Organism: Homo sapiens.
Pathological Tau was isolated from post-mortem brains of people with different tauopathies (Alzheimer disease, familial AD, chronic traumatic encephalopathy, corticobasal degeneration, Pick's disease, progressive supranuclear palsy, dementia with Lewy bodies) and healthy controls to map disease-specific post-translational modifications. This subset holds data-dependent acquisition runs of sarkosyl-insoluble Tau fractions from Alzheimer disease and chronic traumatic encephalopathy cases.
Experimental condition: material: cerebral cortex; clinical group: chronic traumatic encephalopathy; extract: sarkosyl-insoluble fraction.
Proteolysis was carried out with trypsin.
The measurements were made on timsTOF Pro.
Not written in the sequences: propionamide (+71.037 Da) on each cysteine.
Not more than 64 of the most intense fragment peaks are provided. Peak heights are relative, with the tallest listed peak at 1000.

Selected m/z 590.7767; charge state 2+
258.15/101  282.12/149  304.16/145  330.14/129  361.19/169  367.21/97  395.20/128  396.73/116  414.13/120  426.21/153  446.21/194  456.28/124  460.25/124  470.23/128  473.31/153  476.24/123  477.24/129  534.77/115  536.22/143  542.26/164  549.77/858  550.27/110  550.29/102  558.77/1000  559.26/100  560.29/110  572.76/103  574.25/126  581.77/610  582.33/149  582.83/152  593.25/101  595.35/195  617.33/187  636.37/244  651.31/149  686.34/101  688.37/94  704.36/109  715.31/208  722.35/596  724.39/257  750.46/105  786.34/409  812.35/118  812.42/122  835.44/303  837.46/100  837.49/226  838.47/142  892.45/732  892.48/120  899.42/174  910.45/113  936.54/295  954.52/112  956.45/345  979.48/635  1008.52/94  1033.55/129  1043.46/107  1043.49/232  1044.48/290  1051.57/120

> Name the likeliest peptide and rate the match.
HSGLAYTM(ox)ER
Certainty: 99%

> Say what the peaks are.
558.77 prec-CH4SO^2; 892.45 y8-CH4SO; 979.48 y9-CH4SO; 581.77 prec-H2O^2; 722.35 y6-CH4SO; 786.34 y6; 956.45 y8; 835.44 y7-CH4SO; 1044.48 y9 M+1; 1043.49 y9; 715.31 y5; 899.42 y7; 282.12 b3; 651.31 y5-CH4SO; 304.16 y2; 395.20 b4

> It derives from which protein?
Glutamate dehydrogenase 1, mitochondrial (GLUD1, P00367), residues 507 to 516.